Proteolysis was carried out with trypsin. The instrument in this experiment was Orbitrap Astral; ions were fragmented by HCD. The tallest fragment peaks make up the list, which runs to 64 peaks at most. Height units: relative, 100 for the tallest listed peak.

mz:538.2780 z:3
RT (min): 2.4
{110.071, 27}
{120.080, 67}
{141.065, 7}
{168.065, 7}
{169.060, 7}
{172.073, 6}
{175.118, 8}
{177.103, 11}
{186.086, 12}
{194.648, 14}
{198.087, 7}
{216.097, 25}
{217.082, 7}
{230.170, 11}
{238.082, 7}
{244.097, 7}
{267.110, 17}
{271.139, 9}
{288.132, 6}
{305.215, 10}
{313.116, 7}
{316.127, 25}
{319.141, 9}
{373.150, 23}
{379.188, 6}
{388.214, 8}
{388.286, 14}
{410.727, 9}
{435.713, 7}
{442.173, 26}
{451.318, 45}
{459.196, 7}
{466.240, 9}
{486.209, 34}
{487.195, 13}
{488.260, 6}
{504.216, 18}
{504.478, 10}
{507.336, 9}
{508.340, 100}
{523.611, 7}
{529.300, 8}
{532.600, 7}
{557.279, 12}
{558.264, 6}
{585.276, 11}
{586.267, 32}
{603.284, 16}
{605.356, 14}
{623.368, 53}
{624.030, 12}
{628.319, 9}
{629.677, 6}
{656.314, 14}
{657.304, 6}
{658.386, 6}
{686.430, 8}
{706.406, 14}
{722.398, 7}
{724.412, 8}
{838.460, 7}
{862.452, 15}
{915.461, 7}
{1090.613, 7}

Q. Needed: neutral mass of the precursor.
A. It is 1611.812 Da, since (m/z − 1.00728) × 3 gives that value.

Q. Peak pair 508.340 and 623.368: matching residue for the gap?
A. Observed difference: 115.028. Matching residue: aspartate (D). Residue mass: 115.027.

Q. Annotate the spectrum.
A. 451.318 y1, 508.340 y2, 623.368 y3, 724.412 y4, 838.460 y5, 186.086 b2, 504.216 b5, 603.284 b6, 605.356 y3-H2O, 706.406 y4-H2O, 410.727 y5-H2O++, 169.060 b2-NH3, 316.127 b3-NH3, 373.150 b4-NH3, 486.209 b5-H2O, 487.195 b5-NH3, 585.276 b6-H2O, 586.267 b6-NH3, 656.314 b7-H2O, 657.304 b7-NH3, 532.600 prec-NH3+++, 198.087 internal TN-H2O, 216.097 internal TN, 217.082 internal TD, 271.139 internal GNV, 319.141 internal FGN, 120.080 Imm-F, 305.215 tag ion

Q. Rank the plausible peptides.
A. QGFGNVATNTDGK(tmtpro)
Confidence: 0.99